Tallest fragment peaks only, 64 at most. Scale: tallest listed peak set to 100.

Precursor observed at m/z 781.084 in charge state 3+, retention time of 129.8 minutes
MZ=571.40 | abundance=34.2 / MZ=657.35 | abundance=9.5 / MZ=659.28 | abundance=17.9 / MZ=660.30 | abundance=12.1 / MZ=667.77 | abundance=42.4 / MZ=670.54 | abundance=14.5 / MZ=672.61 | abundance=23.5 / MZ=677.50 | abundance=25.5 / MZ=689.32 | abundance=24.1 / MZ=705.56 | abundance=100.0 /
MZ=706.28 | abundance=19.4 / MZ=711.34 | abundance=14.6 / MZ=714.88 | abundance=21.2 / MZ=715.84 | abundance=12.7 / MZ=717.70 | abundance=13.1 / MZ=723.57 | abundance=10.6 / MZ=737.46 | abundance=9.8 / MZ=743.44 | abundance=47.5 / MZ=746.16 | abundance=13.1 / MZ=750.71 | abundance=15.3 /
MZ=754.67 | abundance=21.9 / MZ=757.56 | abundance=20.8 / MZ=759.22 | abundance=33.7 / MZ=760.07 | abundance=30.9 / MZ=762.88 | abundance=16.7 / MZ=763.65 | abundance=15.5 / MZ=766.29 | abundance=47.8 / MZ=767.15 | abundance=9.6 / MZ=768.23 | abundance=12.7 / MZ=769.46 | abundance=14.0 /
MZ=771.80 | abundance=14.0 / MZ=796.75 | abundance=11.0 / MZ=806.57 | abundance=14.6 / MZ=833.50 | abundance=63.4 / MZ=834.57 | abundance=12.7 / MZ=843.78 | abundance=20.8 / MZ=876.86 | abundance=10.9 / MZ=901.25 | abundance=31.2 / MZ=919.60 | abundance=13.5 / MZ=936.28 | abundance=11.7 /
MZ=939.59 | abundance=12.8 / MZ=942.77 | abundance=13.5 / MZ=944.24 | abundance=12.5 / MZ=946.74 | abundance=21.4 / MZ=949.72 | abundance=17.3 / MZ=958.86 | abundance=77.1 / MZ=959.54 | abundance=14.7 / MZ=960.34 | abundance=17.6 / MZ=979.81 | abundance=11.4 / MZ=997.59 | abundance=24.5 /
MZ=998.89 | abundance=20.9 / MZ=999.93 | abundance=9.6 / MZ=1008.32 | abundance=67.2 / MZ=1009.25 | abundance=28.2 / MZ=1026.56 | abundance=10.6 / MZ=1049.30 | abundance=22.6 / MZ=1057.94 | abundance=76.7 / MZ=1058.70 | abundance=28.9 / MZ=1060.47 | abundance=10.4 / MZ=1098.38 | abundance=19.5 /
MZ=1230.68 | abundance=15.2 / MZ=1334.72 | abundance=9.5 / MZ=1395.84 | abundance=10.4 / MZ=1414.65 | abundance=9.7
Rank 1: FAALNSAVWSGGSFIYVPK[Carbamyl]GVK
Chance of being right: 35%
Alternative assignments: none in contention
Neutral mass: 2340.230 Da
Annotation: 833.50 y7+; 571.40 y5+; 946.74 y8+; 1098.38 b21++; 960.34 b9+; 670.54 y6+; 834.57 y7+ M+1; 1026.56 y19++; 1395.84 b14+; 657.35 b7-H2O+

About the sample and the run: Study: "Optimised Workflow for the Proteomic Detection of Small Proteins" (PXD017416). Sampled organism(s): Bacillus subtilis subsp. subtilis str. 168. Experimental condition: strain: 168 trp+; material: cells; extract: Lys-C digest; method: LTQ Orbitrap Elite, CID. Fragmentation mode: CID. Fragments were measured at unit resolution, so match them within 0.5 m/z.